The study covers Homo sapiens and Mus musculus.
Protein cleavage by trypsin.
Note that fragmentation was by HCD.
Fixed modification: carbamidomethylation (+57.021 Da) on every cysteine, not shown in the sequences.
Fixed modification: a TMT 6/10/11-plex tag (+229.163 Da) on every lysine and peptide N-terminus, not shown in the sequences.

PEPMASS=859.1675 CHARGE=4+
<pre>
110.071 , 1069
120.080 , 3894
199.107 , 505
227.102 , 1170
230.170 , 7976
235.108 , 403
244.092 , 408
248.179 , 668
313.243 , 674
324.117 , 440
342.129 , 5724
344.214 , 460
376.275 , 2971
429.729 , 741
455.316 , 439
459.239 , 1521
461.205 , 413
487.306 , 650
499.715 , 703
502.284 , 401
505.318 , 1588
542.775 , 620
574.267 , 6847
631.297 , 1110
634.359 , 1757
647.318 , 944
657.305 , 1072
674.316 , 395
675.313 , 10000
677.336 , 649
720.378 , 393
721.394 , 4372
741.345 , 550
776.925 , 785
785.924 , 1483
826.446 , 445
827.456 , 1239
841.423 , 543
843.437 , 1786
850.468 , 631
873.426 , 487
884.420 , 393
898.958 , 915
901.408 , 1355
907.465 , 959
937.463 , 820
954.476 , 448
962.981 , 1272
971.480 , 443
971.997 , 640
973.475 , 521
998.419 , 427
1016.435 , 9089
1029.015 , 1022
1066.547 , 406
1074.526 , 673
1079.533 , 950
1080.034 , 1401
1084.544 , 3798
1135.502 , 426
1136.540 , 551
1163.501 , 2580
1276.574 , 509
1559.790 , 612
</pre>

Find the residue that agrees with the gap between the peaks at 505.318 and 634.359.
That is a gap of 129.041, so it matches glutamate (E) (residue mass 129.043).

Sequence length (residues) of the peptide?
A total of 23 residues.

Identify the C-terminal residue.
Lysine, i.e. K.

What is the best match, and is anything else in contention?
* NDDTPEDFLTDQQDEKPEHSEEK 99%

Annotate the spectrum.
- 675.313: b4+
- 1016.435: b7+
- 230.170: whole tag
- 574.267: b3+
- 342.129: int PED
- 721.394: y4+
- 120.080: imm F
- 1084.544: y7+
- 376.275: y1+
- 1163.501: b8+
- 843.437: y10++
- 634.359: y3+
- 505.318: y2+
- 459.239: b2+
- 785.924: y9++
- 1080.034: y14++ iso1
- 901.408: b6+
- 962.981: y12-NH3++
- 227.102: int PE
- 657.305: b4-H2O+
- 110.071: imm H
- 1029.015: y13++
- 907.465: y11++
- 1079.533: y14++
- 647.318: a4+
- 898.958: y11-NH3++
- 776.925: y9-H2O++
- 429.729: y5++
- 487.306: y2-H2O+
- 542.775: y7++
- 841.423: y5-NH3+
- 1276.574: b9+
- 199.107: int TP
- 344.214: b1+
- 324.117: int PED-H2O
- 455.316: int KP
- 998.419: b7-H2O+
- 1135.502: a8+
- 244.092: int DQ

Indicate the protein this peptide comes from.
Surfeit locus protein 2 (Surf2, P09926, Mus musculus), residues 187 to 209.

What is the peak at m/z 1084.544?
Ion: y7+. m/z: 1084.544. Corresponds to the last 7 residues (PEHSEEK), charge 1+.

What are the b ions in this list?
b1, b2, b3, b4, b6, b7, b8 and b9.